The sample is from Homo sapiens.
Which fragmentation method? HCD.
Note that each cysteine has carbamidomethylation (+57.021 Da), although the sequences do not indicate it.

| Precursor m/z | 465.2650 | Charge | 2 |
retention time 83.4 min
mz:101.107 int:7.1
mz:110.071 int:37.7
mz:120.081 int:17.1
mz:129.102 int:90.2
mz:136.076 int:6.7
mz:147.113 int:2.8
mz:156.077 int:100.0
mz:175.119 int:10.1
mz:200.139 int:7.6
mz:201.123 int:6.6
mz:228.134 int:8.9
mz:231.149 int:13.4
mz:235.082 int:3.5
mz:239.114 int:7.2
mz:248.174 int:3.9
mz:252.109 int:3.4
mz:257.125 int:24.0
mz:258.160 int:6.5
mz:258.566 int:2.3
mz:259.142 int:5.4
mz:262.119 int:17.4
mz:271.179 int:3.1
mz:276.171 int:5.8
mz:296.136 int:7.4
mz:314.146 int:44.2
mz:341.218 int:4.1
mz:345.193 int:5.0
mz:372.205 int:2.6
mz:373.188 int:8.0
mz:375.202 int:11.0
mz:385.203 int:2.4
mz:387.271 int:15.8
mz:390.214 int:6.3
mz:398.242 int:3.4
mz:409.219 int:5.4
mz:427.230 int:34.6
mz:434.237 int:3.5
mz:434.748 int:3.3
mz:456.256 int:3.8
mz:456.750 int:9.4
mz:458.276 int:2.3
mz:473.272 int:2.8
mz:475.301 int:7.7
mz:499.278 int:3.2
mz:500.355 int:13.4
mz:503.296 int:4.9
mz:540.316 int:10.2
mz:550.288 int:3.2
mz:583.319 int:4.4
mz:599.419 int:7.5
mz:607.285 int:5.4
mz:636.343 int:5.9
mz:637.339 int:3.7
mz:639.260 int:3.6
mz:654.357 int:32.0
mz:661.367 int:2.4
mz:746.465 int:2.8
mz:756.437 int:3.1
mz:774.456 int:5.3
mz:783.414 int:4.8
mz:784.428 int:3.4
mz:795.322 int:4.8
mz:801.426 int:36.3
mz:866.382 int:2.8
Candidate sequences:
#1 KFNILGTH 0.99
Modifications: none
Formula: C43H68N12O11
Explained intensity: 68%
Bonds covered: 7 of 7
Measured neutral mass: 928.515 Da
Residues the ladder does not order: none
Annotation: 101.107 a1, 110.071 immonium H, 120.081 immonium F, 156.077 y1, 200.139 NI-CO internal, 228.134 NI internal, 239.114 y2-H2O, 248.174 a2, 257.125 y2, 258.160 b2-H2O, 259.142 b2-NH3, 262.119 FN internal, 276.171 b2, 296.136 y3-H2O, 314.146 y3, 341.218 NIL internal, 372.205 b3-H2O, 373.188 b3-NH3, 375.202 FNI internal, 390.214 b3, 398.242 NILG internal, 409.219 y4-H2O, 427.230 y4, 456.256 p-H2O++, 456.750 p-NH3++, 475.301 a4, 503.296 b4, 540.316 y5, 636.343 y6-H2O, 654.357 y6, 756.437 b7-H2O, 774.456 b7, 783.414 y7-H2O, 801.426 y7